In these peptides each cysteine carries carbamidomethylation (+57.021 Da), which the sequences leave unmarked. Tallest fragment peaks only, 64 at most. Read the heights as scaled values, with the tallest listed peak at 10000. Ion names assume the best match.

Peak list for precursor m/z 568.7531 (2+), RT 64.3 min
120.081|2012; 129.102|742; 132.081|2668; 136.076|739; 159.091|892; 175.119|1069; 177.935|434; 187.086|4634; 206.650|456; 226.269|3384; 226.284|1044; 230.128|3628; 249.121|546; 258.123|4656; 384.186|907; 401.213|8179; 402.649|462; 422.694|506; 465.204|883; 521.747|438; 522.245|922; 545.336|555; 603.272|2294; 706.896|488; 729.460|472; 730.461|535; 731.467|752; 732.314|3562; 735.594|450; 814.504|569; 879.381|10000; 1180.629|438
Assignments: 175.119 is y1 +R, 401.213 is y3 +PE, 603.272 is y5 +SD, 732.314 is y6 +E, 879.381 is y7 +F, 258.123 is b2 +AW, 384.186 is y3-NH3, 230.128 is a2, 120.081 is immonium F, 159.091 is immonium W
Candidate peptides:
* AWFESDPER: very high
Calculated monoisotopic mass: 1135.4934 Da
Backbone bonds with an ion: 5 of 8
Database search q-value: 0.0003
Protein: 4-alpha-glucanotransferase (CHLRE_02g095126v5, A0A2K3E1T5)
Organism: Chlamydomonas reinhardtii
Observed mass: 1135.492 Da

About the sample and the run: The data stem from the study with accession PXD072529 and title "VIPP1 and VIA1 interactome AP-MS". The study covers Synechocystis sp. PCC 6803 and Chlamydomonas reinhardtii. Proteolysis: trypsin. Precursors were fragmented using HCD.